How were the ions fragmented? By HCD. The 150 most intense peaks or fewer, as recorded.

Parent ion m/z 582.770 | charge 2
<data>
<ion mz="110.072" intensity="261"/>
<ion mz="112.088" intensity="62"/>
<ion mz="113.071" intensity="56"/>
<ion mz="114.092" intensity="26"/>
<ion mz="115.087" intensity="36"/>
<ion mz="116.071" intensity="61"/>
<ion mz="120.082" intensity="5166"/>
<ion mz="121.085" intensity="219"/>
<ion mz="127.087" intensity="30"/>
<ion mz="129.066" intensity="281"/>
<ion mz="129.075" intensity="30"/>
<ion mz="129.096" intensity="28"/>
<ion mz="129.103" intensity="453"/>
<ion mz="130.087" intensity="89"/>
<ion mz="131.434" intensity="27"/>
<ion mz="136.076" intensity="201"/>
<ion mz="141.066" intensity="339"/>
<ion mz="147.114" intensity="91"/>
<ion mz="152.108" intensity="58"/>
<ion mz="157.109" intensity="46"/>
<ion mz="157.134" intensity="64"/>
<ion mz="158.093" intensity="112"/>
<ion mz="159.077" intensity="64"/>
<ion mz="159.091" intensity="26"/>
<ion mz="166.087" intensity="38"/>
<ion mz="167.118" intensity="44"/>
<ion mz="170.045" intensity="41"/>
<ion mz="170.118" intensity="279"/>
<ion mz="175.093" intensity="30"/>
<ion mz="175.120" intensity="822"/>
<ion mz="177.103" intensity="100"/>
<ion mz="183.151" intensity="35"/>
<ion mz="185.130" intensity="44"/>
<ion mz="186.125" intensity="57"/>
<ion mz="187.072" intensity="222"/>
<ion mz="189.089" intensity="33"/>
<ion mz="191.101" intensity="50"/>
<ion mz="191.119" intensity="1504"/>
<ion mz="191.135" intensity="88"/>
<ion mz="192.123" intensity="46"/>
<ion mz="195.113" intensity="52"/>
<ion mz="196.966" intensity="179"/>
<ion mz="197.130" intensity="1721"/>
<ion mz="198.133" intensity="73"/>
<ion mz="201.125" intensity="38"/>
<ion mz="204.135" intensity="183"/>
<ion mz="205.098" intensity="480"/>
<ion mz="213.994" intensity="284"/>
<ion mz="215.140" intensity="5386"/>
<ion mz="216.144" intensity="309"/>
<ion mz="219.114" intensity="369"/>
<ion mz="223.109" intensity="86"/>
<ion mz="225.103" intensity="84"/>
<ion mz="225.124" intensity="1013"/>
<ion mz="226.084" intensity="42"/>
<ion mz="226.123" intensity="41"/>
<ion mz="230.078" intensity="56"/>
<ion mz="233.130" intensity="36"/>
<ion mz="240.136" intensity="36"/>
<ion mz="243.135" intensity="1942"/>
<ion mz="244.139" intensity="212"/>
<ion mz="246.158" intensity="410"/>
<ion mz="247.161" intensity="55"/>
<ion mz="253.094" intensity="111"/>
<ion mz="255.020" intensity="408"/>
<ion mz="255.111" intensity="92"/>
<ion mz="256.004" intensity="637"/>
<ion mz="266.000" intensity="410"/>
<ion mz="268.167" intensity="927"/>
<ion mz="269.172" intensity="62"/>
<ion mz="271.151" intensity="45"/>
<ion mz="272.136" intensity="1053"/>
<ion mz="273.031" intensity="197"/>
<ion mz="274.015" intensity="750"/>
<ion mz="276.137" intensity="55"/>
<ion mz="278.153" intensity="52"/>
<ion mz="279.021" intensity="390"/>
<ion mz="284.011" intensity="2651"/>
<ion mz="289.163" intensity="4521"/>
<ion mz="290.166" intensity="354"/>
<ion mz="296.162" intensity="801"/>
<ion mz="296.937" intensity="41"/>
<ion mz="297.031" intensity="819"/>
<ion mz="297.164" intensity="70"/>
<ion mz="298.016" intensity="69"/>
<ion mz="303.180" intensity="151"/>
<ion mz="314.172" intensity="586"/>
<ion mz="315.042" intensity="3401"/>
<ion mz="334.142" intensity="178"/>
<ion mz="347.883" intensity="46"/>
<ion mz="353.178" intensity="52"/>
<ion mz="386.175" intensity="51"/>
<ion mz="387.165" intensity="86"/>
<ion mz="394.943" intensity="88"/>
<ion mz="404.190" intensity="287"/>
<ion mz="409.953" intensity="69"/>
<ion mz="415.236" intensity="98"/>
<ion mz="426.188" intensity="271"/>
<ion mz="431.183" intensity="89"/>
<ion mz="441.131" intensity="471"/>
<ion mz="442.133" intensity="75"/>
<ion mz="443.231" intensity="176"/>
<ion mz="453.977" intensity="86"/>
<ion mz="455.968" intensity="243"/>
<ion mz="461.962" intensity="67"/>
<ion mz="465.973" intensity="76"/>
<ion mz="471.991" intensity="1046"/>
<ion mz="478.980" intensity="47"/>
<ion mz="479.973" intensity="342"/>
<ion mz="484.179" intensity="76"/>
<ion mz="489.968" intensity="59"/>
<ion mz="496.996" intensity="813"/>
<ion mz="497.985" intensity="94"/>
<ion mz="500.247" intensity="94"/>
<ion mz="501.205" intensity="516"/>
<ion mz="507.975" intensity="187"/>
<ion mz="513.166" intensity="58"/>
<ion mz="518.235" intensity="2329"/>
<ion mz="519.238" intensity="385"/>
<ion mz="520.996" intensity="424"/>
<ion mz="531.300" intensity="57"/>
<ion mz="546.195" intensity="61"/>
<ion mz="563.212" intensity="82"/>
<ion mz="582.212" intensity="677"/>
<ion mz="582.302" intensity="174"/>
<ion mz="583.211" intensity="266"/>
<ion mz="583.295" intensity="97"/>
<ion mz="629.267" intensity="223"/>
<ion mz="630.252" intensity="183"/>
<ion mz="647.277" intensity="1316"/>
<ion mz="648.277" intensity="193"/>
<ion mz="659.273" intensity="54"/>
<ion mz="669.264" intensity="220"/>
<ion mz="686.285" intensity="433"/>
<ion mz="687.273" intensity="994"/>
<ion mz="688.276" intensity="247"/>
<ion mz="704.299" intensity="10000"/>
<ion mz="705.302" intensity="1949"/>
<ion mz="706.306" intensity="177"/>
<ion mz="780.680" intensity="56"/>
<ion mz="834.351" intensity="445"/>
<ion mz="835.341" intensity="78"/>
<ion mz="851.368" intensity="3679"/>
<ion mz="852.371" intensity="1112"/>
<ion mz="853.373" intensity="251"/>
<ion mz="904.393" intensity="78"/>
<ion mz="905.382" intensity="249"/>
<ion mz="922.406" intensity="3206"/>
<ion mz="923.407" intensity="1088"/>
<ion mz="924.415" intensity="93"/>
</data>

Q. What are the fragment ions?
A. y1+ +R (175.120), y2+ +N (289.163), y3+ +D (404.190), y4+ +N (518.235), y5+ +E (647.277), y6+ +G (704.299), y7+ +F (851.368), y7++ (426.188), y8+ +A (922.406), b2+ +EL (243.135), b3+ +A (314.172), y1-H2O+ (157.109), y1-NH3+ (158.093), y2-H2O+ (271.151), y2-NH3+ (272.136), y3-NH3+ (387.165), y4-NH3+ (501.205), y5-H2O+ (629.267), y5-NH3+ (630.252), y6-H2O+ (686.285), y6-NH3+ (687.273), y8-H2O+ (904.393), y8-NH3+ (905.382), b2-H2O+ (225.124), b3-H2O+ (296.162), b4-H2O+ (443.231), a2+ (215.140), LA-CO internal (157.134), GE-CO internal (159.077), FG-CO internal (177.103), LA internal (185.130), GE internal (187.072), AF-CO internal (191.119), FG internal (205.098), AF internal (219.114), ND internal (230.078), AFG internal (276.137), FGE internal (334.142), immonium R-NH3 (112.088), immonium F (120.082), immonium F isotope (121.085), AF-CO internal isotope (192.123), a2+ isotope (216.144), b2+ isotope (244.139), y2+ isotope (290.166), b3-H2O+ isotope (297.164), y4+ isotope (519.238), y5+ isotope (648.277), y6-NH3+ isotope (688.276), y6+ isotope (705.302), y6+ 2nd isotope (706.306), y7+ isotope (852.371), y7+ 2nd isotope (853.373), y8+ isotope (923.407), y8+ 2nd isotope (924.415)

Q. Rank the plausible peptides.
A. ELAFGENDNR
Conf.: secure, 99%